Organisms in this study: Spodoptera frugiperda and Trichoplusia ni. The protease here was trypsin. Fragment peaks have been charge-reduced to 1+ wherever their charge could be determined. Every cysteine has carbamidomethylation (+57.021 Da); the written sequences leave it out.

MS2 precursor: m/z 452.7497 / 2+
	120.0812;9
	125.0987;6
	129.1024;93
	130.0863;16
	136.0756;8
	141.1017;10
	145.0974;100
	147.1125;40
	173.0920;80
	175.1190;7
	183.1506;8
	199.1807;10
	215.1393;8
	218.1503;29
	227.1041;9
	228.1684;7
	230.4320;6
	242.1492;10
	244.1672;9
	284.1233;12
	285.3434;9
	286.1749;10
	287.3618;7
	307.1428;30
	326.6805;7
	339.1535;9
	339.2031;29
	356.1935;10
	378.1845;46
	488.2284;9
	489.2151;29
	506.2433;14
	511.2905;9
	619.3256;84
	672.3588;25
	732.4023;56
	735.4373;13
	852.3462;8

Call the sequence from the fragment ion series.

The precursor ion at m/z 452.7497 carries charge 2+, so its neutral mass is 903.485 Da.

y ladder (C-terminus first), start = water + proton (19.018):
y1 147.1125: +128.0947 = K
y2 307.1428: +160.0303 = C(+57.02)
y3 378.1845: +71.0417 = A
y4 506.2433: +128.0588 = Q
y5 619.3256: +113.0823 = L/I
y6 732.4023: +113.0767 = L/I
From the last y ion up to MH+: 172.09 = a gap consistent with A + T

With a proton (1.007) as the starting point, the b ladder from the N-terminus reads:
b2 173.0920: +172.0847 = a gap consistent with A + T
b3 286.1749: +113.0829 = L/I

Combined: <172.0847>LLQACK. These steps give only the mass of each gap. L stands for leucine or isoleucine, which have the same mass.

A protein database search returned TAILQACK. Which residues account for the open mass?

Gap 172.0847 -> TA (172.085)
The whole peptide comes to 903.485 Da, against 903.485 measured.

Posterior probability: 99%
Identified fragments:
145.0974,a2
129.1024,y1-H2O
619.3256,y5
173.0920,b2
732.4023,y6
378.1845,y3
147.1125,y1
307.1428,y2
489.2151,y4-NH3
130.0863,y1-NH3
506.2433,y4
286.1749,b3
242.1492,int(LQ)
488.2284,y4-H2O